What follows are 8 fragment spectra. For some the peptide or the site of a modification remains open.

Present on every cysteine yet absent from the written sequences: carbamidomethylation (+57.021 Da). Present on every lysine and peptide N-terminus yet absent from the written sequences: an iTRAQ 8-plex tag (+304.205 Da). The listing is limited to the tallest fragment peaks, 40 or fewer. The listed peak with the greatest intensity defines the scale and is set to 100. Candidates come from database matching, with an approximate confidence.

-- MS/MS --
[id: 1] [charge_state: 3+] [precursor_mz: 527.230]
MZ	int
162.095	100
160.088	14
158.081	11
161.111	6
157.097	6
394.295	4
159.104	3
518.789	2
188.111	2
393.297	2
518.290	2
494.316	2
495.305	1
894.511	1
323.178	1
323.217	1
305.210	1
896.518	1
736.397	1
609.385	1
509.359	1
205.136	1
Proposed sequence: not identified
Measured neutral mass: 1578.668 Da

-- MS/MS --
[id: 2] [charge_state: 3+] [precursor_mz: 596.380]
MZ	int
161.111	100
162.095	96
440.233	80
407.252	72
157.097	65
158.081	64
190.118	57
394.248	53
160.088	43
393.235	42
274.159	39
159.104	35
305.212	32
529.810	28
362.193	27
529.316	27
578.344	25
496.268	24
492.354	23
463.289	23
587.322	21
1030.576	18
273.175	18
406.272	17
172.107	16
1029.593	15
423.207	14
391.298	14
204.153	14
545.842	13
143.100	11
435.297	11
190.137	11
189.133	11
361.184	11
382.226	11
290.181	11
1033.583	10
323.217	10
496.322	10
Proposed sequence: unknown
Measured neutral mass: 1786.118 Da

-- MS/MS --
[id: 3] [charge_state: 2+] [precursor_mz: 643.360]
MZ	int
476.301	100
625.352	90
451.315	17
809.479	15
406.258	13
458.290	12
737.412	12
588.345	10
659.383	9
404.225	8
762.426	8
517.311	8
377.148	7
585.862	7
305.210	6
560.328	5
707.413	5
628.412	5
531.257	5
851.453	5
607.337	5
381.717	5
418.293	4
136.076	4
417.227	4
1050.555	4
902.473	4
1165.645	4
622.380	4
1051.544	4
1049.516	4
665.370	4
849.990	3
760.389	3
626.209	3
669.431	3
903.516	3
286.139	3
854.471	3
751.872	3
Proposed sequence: not identified
Measured neutral mass: 1284.705 Da

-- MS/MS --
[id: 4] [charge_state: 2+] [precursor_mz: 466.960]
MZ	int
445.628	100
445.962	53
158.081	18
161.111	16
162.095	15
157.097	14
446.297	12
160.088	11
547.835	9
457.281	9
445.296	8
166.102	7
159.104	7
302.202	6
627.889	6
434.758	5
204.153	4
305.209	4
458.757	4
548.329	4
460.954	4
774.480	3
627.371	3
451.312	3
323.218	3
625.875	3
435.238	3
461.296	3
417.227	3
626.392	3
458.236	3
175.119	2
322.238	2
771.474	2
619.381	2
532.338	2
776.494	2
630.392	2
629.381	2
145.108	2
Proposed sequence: unidentified
Measured neutral mass: 931.905 Da

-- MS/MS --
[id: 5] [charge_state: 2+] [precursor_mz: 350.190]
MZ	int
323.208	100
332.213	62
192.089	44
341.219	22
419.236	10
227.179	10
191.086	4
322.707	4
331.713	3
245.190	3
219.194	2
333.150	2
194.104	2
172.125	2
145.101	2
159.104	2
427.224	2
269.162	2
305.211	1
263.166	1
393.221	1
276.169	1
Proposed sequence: no confident match
Measured neutral mass: 698.365 Da

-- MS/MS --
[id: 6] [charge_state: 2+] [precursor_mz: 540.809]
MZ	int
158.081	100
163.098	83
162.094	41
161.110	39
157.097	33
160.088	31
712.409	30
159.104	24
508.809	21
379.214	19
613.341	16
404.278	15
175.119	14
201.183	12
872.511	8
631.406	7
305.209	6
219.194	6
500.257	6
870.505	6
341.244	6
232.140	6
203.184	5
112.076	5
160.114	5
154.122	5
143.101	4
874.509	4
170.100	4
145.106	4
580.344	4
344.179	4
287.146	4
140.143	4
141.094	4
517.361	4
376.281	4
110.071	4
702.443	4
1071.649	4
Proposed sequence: VLNAM(ox)GR
How sure: probable
Cleavages seen: 6 of 6
Measured neutral mass: 1079.603 Da
Fragment ions:
175.119,y(1)
232.140,y(2)
305.209,whole tag
376.281,a(1)
404.278,b(1)
500.257,y(5)-CH4SO
508.809,p-CH4SO(2+)
517.361,b(2)
613.341,y(6)-CH4SO
631.406,b(3)
702.443,b(4)

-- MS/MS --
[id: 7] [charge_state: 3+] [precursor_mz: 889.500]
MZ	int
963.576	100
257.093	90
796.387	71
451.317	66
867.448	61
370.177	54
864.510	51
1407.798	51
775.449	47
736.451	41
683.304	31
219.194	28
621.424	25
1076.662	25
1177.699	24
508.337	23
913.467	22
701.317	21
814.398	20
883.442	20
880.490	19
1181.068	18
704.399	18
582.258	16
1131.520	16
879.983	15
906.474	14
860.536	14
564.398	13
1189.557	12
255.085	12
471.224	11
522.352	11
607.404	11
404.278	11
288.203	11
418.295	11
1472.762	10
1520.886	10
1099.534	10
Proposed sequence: not identified
Measured neutral mass: 2665.478 Da

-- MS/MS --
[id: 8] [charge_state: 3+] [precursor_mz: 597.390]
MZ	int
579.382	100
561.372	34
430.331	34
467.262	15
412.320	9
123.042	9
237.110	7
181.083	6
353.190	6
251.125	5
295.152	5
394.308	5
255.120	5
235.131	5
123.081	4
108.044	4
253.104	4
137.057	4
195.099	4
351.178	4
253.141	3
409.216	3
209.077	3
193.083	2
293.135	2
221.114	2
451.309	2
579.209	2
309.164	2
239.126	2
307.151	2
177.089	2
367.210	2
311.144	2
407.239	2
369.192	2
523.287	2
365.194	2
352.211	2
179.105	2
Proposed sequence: no peptide assigned
Measured neutral mass: 1789.148 Da

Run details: Sample from Phaeodactylum tricornutum. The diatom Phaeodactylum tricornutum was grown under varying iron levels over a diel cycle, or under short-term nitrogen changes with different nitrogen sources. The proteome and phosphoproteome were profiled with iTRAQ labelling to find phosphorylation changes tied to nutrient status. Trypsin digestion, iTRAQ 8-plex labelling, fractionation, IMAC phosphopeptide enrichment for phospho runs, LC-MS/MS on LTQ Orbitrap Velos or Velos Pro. Cleaved with trypsin. Acquired on LTQ Orbitrap Velos.